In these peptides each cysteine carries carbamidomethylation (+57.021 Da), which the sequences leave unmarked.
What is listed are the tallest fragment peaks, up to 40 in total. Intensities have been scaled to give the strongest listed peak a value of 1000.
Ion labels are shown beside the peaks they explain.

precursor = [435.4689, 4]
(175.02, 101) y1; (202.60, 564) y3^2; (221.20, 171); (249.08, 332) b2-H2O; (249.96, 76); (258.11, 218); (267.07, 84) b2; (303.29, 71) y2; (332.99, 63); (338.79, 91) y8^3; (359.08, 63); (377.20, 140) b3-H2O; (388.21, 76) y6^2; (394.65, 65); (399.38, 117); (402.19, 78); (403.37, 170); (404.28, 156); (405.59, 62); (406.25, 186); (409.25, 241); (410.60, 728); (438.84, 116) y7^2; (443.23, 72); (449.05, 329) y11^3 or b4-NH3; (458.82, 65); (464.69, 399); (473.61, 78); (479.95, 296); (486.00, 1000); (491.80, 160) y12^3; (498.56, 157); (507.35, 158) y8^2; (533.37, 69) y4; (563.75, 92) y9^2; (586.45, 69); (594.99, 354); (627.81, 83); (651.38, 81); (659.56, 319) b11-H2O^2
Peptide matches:
1. EHQAM[Oxidation]LHTLEETKR (prob. 0.99)
Chemical formula: C72H119N23O25S
Calculated mass: 1737.8468 Da
Mass error: -0.2 ppm
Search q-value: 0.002
Measured neutral mass: 1737.846 Da

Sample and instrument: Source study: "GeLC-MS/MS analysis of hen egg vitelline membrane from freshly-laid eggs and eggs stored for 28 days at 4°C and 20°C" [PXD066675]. Organism of origin: Gallus gallus. Sample conditions: strain: Lohmann Tradition laying hens; material: egg vitelline membrane; time: 28 days storage; treatment: storage at 4 °C. Digestion enzyme: trypsin. Which instrument? LTQ Orbitrap Velos. Expect fragment mass errors of up to 0.5 m/z.